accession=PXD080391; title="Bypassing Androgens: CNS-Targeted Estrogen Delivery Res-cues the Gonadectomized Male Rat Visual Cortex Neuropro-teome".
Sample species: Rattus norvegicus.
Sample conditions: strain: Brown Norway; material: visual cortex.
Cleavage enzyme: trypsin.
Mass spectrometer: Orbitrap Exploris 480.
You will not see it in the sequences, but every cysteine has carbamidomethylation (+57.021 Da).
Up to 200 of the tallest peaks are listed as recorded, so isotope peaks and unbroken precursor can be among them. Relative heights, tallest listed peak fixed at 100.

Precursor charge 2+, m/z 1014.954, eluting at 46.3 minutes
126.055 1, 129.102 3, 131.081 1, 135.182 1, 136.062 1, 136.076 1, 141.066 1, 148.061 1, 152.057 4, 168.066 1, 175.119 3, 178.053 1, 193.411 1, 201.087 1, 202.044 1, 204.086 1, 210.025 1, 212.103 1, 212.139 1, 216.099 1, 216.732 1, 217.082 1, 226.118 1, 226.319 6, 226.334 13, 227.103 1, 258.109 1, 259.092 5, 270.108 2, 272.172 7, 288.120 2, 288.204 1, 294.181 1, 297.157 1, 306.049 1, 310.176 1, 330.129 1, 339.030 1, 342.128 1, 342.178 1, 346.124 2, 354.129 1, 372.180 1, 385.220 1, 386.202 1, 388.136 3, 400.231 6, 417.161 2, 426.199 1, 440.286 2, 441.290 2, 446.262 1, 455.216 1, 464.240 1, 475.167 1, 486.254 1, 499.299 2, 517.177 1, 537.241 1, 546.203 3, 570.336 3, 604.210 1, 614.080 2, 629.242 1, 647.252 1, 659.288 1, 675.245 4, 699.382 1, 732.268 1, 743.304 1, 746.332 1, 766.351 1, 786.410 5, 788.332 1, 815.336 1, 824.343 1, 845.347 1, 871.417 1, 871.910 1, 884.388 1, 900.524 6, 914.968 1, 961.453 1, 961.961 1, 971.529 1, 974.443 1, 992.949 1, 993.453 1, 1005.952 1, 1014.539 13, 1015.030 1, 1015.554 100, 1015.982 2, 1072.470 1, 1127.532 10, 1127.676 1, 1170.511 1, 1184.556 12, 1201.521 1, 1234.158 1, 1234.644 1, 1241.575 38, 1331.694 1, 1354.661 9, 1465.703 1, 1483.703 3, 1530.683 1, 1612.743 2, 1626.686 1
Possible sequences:
1) ASEEEEIGGPEDSEAVQPR, probability 99%
Mods: none
Chemical formula: C82H129N23O37
Theoretical neutral mass: 2027.8920 Da
Share of listed intensity explained: 41%
Bond coverage: 14 of 18
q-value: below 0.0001
What each peak is:
1241.58 → y12
1184.56 → y11
1127.53 → y10
1354.66 → y13
272.17 → y2
400.23 → y3
786.41 → y7
259.09 → internal EE
675.25 → b6
388.14 → internal EEE
546.20 → b5
570.34 → y5
1483.70 → y14
175.12 → y1
270.11 → b3-H2O
417.16 → b4
346.12 → internal SEE
499.30 → y4
1612.74 → y15
288.12 → b3
217.08 → internal SE
475.17 → internal SEEE
517.18 → internal EEEE
226.12 → internal QP
629.24 → internal PEDSEA
788.33 → b7
1465.70 → y14-H2O
1005.95 → parent-H2O^2
699.38 → y6
201.09 → internal EA
647.25 → a6
227.10 → internal PE
342.13 → internal PED
845.35 → b8
212.10 → internal GGP
141.07 → b2-H2O
131.08 → a2